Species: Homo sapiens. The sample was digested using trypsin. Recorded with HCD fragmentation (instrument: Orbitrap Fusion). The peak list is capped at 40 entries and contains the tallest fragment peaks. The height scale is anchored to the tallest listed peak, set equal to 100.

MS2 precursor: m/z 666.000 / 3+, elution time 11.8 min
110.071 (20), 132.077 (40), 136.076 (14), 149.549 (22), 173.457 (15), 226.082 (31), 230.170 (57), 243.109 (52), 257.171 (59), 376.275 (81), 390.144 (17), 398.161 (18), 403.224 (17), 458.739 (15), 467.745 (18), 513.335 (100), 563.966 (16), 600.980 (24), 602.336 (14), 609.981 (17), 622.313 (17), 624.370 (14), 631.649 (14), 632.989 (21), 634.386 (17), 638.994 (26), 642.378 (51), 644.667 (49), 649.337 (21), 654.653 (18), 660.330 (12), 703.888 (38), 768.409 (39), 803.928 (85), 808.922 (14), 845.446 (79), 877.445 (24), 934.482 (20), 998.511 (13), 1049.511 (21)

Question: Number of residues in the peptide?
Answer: It contains 12 residues.

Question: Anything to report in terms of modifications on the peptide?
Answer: Yes, as follows: oxidation on M3, a TMT 6/10/11-plex tag on K6 and a TMT 6/10/11-plex tag on K12.

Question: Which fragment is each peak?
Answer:
ion	m/z
y2	513.335
y9 2+	803.928
y1	376.275
y10-CH4SO 2+	845.446
y2 2+	257.171
cleaved tag	230.170
b2	243.109
y3	642.378
prec-CH4SO 3+	644.667
y8 2+	768.409
y7 2+	703.888
b2-NH3	226.082
y10 2+	877.445
y6	1049.511
H immonium	110.071
y5	934.482
y5 2+	467.745
y4 2+	403.224
b3	390.144
y5-H2O 2+	458.739
Y immonium	136.076
y3-H2O	624.370
int. EK(tmt)D	602.336
b7-CH4SO	998.511
prec-NH3 3+	660.330

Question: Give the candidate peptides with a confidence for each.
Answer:
- NQM(ox)AEK(tmt)DEYEHK(tmt) (99%)

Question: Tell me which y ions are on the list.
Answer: y1, y2, y3, y4, y5, y6, y7, y8, y9 and y10.

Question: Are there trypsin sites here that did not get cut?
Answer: 1, after K6.